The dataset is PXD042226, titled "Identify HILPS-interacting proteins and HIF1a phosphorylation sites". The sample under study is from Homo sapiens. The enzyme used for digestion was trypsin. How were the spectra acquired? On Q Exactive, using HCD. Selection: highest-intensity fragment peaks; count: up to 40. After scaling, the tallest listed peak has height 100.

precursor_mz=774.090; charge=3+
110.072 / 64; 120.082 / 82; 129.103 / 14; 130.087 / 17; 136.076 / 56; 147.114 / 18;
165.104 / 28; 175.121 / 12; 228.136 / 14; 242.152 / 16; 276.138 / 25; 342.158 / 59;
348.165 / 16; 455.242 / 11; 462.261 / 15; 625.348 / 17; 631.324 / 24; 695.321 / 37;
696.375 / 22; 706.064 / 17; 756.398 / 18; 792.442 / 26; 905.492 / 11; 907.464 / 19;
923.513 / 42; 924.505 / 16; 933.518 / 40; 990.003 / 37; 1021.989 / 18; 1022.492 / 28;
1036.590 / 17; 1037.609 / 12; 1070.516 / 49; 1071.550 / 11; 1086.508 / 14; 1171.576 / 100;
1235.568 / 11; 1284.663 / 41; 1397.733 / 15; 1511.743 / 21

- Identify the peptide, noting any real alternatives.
  FGHLGLAINLITYDDRFNLK (0.99)

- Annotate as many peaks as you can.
  147.114 [y(1) +K], 792.442 [y(6)], 907.464 [y(7) +D], 1070.516 [y(8) +Y], 1171.576 [y(9) +T], 1284.663 [y(10) +I], 1397.733 [y(11) +L], 756.398 [y(12)++ +N], 933.518 [y(16)++], 706.064 [y(18)+++ +HL], 342.158 [b(3) +FGH], 455.242 [b(4) +L], 625.348 [b(6) +GL], 696.375 [b(7) +A], 923.513 [b(9) +IN], 462.261 [b(9)++], 1036.590 [b(10) +L], 129.103 [y(1)-H2O], 130.087 [y(1)-NH3], 924.505 [y(16)-H2O++], 905.492 [b(9)-H2O], 228.136 [int IN], 242.152 [int GLA], 110.072 [imm. H], 120.082 [imm. F], 136.076 [imm. Y]